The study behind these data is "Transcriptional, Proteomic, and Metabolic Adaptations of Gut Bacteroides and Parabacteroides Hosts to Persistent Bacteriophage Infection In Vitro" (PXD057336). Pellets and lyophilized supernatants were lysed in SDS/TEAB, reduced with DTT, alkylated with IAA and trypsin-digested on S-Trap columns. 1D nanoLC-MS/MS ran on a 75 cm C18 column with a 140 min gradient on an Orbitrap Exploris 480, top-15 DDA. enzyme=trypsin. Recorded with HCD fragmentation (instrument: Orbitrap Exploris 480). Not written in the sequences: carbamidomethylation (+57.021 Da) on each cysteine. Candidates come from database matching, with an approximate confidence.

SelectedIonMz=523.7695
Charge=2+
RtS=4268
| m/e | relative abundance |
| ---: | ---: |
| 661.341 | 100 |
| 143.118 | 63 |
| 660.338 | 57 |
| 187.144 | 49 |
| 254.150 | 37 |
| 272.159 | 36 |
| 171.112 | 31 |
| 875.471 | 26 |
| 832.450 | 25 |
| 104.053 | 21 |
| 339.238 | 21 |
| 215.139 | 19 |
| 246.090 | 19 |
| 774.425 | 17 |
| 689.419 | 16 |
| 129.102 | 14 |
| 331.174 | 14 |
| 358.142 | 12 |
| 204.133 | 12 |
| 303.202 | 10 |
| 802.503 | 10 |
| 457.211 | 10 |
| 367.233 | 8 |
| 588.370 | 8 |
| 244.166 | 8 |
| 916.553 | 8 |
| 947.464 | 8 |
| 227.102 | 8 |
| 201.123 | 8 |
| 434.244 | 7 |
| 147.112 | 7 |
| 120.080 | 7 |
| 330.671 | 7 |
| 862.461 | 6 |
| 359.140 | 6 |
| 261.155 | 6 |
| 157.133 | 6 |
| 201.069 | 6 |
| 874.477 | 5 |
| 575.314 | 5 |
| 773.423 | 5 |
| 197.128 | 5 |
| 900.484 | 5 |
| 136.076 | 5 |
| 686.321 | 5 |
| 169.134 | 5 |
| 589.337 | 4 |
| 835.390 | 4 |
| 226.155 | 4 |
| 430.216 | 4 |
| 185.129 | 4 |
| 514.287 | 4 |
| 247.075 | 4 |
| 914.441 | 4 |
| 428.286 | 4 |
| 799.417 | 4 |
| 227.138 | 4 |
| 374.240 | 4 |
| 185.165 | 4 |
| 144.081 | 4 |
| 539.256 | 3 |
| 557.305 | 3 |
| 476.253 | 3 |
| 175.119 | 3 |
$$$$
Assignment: VGDWITMPK [0.90]
Modifications: none
Molecular formula: C48H75N11O13S
Calculated mass: 1045.5267 Da
Share of listed intensity explained: 9%
Cleavages seen: 5 of 8
Order taken from the database: G2-W4, T6-M7
Assigned peaks:
104.053,imm(M)
129.102,a2
147.112,y1
226.155,y2-18
227.138,y2-17
244.166,y2
476.253,y4
589.337,y5
947.464,y8
Further peaks fit a co-eluting peptide: GLTLPEMVGK, 2+, precursor 522.79. Ions: b2 171.112, y2 204.133, b3 272.159, y3 303.202, y4 434.244, y6 660.338, y7 773.423